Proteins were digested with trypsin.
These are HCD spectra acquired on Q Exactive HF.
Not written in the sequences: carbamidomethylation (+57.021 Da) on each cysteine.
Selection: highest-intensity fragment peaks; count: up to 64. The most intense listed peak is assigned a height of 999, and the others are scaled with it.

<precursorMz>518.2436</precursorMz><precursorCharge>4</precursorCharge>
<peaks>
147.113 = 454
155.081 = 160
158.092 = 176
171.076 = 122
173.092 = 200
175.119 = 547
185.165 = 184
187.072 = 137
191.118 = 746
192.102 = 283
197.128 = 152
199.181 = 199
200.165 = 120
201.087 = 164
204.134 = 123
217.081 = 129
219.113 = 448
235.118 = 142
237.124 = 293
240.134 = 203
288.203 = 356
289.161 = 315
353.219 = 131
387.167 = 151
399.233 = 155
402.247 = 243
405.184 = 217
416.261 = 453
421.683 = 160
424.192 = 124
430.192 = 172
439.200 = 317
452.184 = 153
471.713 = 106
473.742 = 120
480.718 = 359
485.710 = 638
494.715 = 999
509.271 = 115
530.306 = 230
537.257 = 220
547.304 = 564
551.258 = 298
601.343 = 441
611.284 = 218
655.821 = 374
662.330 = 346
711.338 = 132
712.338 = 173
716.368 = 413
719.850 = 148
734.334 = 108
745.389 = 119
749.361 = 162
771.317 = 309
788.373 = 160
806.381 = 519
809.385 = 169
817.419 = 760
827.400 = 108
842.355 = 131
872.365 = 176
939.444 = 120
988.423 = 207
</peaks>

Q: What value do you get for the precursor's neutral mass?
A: 2068.945 Da, calculated as (m/z − 1.00728) × 4.

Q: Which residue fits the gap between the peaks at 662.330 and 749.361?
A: The gap amounts to 87.031; the matching residue is serine (S) at residue mass 87.032.

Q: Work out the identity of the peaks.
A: y1 = 175.119; y2 = 288.203; y3 = 416.261; y4 = 547.304; y5 = 662.330; y6 = 749.361; y7 = 806.381; b2 = 201.087; b4 = 452.184; b7++ = 387.167; b9 = 988.423; b9++ = 494.715; b10++ = 551.258; y1-NH3 = 158.092; y3-NH3 = 399.233; y7-H2O = 788.373; b8-H2O = 842.355; b8-H2O++ = 421.683; b9-H2O++ = 485.710; a2 = 173.092; a4 = 424.192

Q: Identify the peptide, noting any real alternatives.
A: AENHPHSSQLYGSDMQIR
Probability: 0.99
Competing matches: none close

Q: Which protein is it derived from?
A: Growth hormone-inducible transmembrane protein (CELE_K11H12.8, P91373, Caenorhabditis elegans), residues 290 to 307.